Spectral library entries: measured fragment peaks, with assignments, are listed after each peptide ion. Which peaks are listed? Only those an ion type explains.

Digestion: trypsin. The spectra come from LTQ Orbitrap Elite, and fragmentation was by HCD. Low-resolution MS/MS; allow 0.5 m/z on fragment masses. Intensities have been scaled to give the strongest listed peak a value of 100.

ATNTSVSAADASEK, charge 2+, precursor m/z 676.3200
<peaks>
155.07 ... 12% (b2-H2O+)
173.09 ... 16% (b2+)
258.12 ... 6% (y2-H2O+)
269.16 ... 10% (b3-H2O+)
287.15 ... 6% (b3+)
363.21 ... 12% (y3+)
370.19 ... 10% (b4-H2O+)
388.23 ... 13% (b4+)
416.17 ... 8% (y4-H2O+)
434.28 ... 20% (y4+)
435.41 ... 5% (y4+ M+1)
439.22 ... 14% (y9++)
457.22 ... 10% (b5-H2O+)
549.32 ... 11% (y5+)
556.33 ... 13% (b6-H2O+)
574.26 ... 5% (b6+)
581.49 ... 21% (y12-H2O++)
602.39 ... 6% (y6-H2O+)
620.37 ... 19% (y6+)
621.30 ... 5% (y6+ M+1)
632.08 ... 11% (y13-H2O++)
691.44 ... 25% (y7+)
692.34 ... 8% (y7+ M+1)
778.38 ... 100% (y8+)
779.33 ... 34% (y8+ M+1)
877.44 ... 41% (y9+)
878.34 ... 24% (y9+ M+1)
964.54 ... 61% (y10+)
965.49 ... 28% (y10+ M+1)
1047.56 ... 6% (y11-H2O+)
1065.55 ... 25% (y11+)
1066.54 ... 5% (y11+ M+1)
1162.56 ... 6% (y12-NH3+)
1179.65 ... 7% (y12+)
</peaks>
Posterior probability: 0.99